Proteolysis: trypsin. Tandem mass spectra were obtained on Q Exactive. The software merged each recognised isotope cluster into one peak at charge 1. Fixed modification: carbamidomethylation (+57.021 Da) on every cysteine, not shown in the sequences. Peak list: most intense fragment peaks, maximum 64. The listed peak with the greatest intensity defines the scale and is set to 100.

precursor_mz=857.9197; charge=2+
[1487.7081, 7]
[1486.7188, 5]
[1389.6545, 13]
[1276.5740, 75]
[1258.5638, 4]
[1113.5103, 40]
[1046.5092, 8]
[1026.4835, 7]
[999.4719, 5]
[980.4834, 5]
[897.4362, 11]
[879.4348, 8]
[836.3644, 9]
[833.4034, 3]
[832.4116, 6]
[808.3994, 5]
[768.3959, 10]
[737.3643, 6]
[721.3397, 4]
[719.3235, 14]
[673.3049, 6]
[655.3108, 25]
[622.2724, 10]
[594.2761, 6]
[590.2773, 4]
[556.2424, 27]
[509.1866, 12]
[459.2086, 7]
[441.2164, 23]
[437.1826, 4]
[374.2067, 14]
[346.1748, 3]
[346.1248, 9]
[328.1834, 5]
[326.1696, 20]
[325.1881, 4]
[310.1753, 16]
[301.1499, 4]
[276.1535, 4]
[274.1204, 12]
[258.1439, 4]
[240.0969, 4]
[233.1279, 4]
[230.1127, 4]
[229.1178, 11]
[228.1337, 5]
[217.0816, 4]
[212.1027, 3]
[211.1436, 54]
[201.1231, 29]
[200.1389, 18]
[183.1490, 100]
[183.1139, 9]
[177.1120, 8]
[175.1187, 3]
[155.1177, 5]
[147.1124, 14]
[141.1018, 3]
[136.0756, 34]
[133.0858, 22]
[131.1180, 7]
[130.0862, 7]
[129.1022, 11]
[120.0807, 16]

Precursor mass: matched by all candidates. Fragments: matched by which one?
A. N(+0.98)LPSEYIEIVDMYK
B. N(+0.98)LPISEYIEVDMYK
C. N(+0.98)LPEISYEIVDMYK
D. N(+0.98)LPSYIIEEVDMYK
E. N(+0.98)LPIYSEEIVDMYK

E fits best. Counting the matched b and y ions gives 11 for A, 11 for B, 11 for C, 10 for D and 14 for E.

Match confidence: probable, 85%
Alternatives: NLPIYSEEIVDMYK selected as M+1, unlikely, 10%
Peaks accounted for, assuming the first: y1 +K 147.1124; y2 +Y 310.1753; y3 +M 441.2164; y4 +D 556.2424; y5 +V 655.3108; y6 +I 768.3959; y7 +E 897.4362; y8 +E 1026.4835; y9 +S 1113.5103; y10 +Y 1276.5740; y11 +I 1389.6545; y12 +P 1486.7188; b2 +N(+0.98)L 229.1178; b3 +P 326.1696; y1-H2O 129.1022; y1-NH3 130.0862; y7-H2O 879.4348; y10-H2O 1258.5638; a2 201.1231; int(LP-CO) 183.1490; int(LP) 211.1436; int(SE) 217.0816; int(IVD) 328.1834; int(SEE) 346.1248; int(PIY) 374.2067; int(SEEI) 459.2086; int(YSEE) 509.1866; int(PIYSE) 590.2773; int(PIYSEE) 719.3235; Y immonium 136.0756